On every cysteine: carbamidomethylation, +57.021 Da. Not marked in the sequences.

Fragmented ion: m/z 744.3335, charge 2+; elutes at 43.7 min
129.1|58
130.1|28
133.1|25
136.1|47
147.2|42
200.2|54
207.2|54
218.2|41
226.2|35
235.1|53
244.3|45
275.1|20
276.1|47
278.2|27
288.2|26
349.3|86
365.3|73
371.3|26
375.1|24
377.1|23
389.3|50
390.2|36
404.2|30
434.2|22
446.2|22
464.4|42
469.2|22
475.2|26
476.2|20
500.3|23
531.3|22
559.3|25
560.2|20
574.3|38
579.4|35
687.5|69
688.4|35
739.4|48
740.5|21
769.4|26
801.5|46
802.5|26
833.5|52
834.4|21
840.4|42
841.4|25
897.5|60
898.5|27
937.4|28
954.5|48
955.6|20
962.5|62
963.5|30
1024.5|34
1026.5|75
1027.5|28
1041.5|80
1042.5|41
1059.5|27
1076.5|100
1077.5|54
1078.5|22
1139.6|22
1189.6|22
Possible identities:
  AYNIEGAFM(ox)ACPK	0.99
Mods: oxidation on M9
Precursor mass error: -4.0 ppm
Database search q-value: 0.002
Protein: Uncharacterized protein (A0A913WSA1)
Protein positions: 95-107
Species: Exaiptasia diaphana
Stretches of unproven order: A1-Y2, F8-M9
Ions assigned: 349.3 is b3 | 1026.5 is y9 | 897.5 is y8 | 129.1 is y1-H2O | 207.2 is a2 | 235.1 is b2 | 136.1 is imm Y | 244.3 is y2 | 147.2 is y1 | 840.4 is y7 | 574.3 is b5-NH3 | 226.2 is y2-H2O | 404.2 is y3 | 1027.5 is y9 isotope | 898.5 is y8 isotope | 475.2 is y4 | 769.4 is y6 | 841.4 is y7 isotope | 434.2 is a4 | 1139.6 is y10

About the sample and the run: The sample was prepared from Exaiptasia diaphana. The sample: material: host tissue fraction (symbionts removed). The digesting enzyme was trypsin. Instrument: Orbitrap Fusion Lumos, HCD. Fragment masses are of low resolution, good to about 0.5 m/z.